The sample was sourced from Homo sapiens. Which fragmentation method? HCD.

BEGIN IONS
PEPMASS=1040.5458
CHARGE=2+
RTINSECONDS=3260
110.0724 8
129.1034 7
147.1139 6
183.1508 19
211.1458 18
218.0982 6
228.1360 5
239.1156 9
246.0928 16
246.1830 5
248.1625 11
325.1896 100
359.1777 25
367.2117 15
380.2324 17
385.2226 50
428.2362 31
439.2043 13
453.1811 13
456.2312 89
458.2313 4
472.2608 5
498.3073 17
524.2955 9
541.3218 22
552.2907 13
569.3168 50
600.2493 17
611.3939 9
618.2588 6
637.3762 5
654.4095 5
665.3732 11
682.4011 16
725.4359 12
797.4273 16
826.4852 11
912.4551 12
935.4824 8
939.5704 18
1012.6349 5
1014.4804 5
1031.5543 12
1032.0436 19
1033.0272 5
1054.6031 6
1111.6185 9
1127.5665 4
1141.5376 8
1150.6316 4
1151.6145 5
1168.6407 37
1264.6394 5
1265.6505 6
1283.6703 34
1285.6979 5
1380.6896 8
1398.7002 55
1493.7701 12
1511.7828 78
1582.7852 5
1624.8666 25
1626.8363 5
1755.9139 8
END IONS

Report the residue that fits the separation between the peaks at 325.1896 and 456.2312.
A difference of 131.0416 is observed; it matches methionine (M), residue mass 131.0405.

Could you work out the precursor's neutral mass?
2079.077 Da, where the mass equals 2 times (m/z − 1.00728).

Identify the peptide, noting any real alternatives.
1. PLNMILDDGGDLTNLIHTK [firm, 99%]

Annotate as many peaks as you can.
147.1139 [y1] | 248.1625 [y2] | 385.2226 [y3] | 498.3073 [y4] | 611.3939 [y5] | 725.4359 [y6] | 826.4852 [y7] | 939.5704 [y8] | 1054.6031 [y9] | 1111.6185 [y10] | 1168.6407 [y11] | 1283.6703 [y12] | 1398.7002 [y13] | 1511.7828 [y14] | 1624.8666 [y15] | 1755.9139 [y16] | 935.4824 [y17++] | 211.1458 [b2] | 325.1896 [b3] | 456.2312 [b4] | 569.3168 [b5] | 682.4011 [b6] | 797.4273 [b7] | 912.4551 [b8] | 1141.5376 [b11] | 1582.7852 [b15] | 129.1034 [y1-H2O] | 367.2117 [y3-H2O] | 1150.6316 [y11-H2O] | 1151.6145 [y11-NH3] | 1265.6505 [y12-H2O] | 1380.6896 [y13-H2O] | 1493.7701 [y14-H2O] | 439.2043 [b4-NH3] | 552.2907 [b5-NH3] | 665.3732 [b6-NH3] | 183.1508 [a2] | 428.2362 [a4] | 541.3218 [a5] | 654.4095 [a6] | 1032.0436 [prec-NH3++] | 218.0982 [internal NM-CO] | 228.1360 [internal LN] | 239.1156 [internal HT] | 246.0928 [internal NM] | 359.1777 [internal LNM] | 472.2608 [internal LNMI] | 110.0724 [imm(H)]

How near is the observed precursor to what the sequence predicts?
The error is +4.8 ppm, given a calculated m/z of 1040.5408.

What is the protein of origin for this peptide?
Adenosylhomocysteinase (AHCY, P23526), residues 124 to 142.

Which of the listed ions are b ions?
b2, b3, b4, b5, b6, b7, b8, b11 and b15.

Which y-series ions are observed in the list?
y1, y2, y3, y4, y5, y6, y7, y8, y9, y10, y11, y12, y13, y14, y15, y16 and y17.